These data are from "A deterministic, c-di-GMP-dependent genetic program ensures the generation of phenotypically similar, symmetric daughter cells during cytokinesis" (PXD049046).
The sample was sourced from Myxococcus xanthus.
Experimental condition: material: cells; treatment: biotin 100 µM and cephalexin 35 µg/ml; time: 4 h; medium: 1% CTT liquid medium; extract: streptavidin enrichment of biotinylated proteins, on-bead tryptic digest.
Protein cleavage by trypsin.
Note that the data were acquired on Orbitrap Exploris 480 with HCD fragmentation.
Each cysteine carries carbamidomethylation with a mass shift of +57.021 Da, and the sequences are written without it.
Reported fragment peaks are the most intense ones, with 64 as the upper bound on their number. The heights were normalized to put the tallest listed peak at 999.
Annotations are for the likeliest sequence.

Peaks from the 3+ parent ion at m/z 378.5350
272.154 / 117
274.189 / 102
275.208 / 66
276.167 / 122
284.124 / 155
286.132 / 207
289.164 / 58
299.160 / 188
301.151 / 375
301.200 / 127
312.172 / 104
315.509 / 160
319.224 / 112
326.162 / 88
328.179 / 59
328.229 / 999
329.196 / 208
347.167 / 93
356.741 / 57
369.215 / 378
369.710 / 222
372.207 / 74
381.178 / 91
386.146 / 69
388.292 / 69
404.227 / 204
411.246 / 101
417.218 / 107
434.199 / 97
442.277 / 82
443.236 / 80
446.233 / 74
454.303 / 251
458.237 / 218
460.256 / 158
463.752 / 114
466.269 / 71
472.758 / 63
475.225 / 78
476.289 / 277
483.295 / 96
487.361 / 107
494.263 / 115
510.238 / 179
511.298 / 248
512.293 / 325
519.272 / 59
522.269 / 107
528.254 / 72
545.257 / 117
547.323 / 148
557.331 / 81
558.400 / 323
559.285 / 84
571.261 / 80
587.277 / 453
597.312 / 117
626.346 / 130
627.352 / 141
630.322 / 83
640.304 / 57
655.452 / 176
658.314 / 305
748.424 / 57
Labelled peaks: y2 (276.167); a3 (301.200); b3-NH3 (312.172); b3 (329.196); b4 (458.237); y4 (476.289); y5 (547.323); a5 (559.285); b5 (587.277); a6 (630.322); b6-H2O (640.304); b6 (658.314)
Candidate: RTAEEAVTTR
Estimated confidence: 99%
Error: -0.4 ppm | Cleavages seen: 5 of 9
Probably mixed in: TPAVIKK, charge 2, m/z 378.75; its peaks: y2 (275.208); b4 (369.215); y3 (388.292); y4 (487.361); y5 (558.400); y6 (655.452)